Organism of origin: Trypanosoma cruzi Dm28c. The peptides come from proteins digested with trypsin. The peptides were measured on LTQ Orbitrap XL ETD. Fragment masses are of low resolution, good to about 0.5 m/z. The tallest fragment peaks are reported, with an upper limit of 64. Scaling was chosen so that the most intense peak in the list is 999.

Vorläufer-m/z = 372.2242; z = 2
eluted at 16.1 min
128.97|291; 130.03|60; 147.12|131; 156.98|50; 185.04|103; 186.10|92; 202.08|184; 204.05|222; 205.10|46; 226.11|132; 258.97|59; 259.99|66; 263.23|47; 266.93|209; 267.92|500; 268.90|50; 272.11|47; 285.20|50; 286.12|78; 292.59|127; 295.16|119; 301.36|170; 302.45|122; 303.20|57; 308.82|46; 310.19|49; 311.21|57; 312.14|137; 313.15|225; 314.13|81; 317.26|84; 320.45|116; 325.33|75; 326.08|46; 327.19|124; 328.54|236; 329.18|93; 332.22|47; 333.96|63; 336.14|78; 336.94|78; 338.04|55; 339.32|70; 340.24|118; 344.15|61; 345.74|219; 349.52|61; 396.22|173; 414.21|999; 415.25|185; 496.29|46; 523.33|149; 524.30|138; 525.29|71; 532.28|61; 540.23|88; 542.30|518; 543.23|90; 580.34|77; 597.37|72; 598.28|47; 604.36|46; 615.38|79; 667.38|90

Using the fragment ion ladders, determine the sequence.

The precursor has m/z 372.2242 and charge 2+, which gives a neutral mass of 742.434 Da.

Reading from the C-terminal end, the y series starts at water plus a proton (19.018):
y1 147.12: +128.10 = K/Q
y2 204.05: +56.93 = G
y3 317.26: +113.21 = L/I
y4 414.21: +96.95 = P
y5 542.30: +128.09 = K/Q
MH+ minus the last y ion: 201.14 = a gap that may be N + S (this step gives no order)

We read the b series from the N-terminus, starting from a proton (1.007):
b2 202.08: +201.07 = a gap that may be N + S (this step gives no order)
b 540.23: +338.15 = a stretch that the mass alone does not identify
b 597.37: +57.14 = G
The last b ion falls 128.06 short of MH+ minus water, which corresponds to K/Q

What the steps support is [201.07](K/Q)PLG(K/Q); they leave the rest open. Read L as L or I.

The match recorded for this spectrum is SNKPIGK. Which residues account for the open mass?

The gap of 201.07 is SN, calculated 201.075.
Peptide mass: 742.434 Da (calculated).

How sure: 0.99
Fragment annotation:
128.97  y1-H2O
147.12  y1
185.04  b2-NH3
202.08  b2
204.05  y2
312.14  b3-H2O
313.15  b3-NH3
317.26  y3
414.21  y4
415.25  y4 isotope
523.33  b5-NH3
540.23  b5
542.30  y5
543.23  y5 isotope
580.34  b6-NH3
597.37  b6